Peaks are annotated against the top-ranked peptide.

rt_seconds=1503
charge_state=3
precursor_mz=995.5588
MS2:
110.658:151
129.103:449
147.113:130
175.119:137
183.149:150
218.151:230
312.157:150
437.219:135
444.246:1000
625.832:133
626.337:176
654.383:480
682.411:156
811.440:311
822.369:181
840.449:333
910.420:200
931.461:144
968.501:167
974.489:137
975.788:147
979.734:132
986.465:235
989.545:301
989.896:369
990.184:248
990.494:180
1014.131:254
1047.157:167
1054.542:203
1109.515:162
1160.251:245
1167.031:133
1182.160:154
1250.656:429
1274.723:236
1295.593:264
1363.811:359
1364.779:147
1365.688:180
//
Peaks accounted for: 175.119: y1, 1363.811: y12, 682.411: y12(2+), 1182.160: y22(2+), 1274.723: y24(2+), 437.219: b4, 1250.656: b12, 625.832: b12(2+), 1365.688: b13, 811.440: b16(2+), 989.545: prec-18(3+), 989.896: prec-17(3+), 444.246: int TDVK, 654.383: int PTDVKL, 626.337: b12(2+) 13C
Peptide call: LEGHGKVSITLDDAGKPTDVKLHITALR
Estimated confidence: about even, 50%
Also possible: LEGHGKVAITLDDSGKPTDVKLHITALR (less likely, 5%)
Precursor neutral mass: 2983.655 Da

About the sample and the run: The study covers Nitratidesulfovibrio vulgaris str. Hildenborough and Methanococcus maripaludis S2. Enzymatic digestion was performed using trypsin. The spectra come from Orbitrap Exploris 480, and fragmentation was by HCD.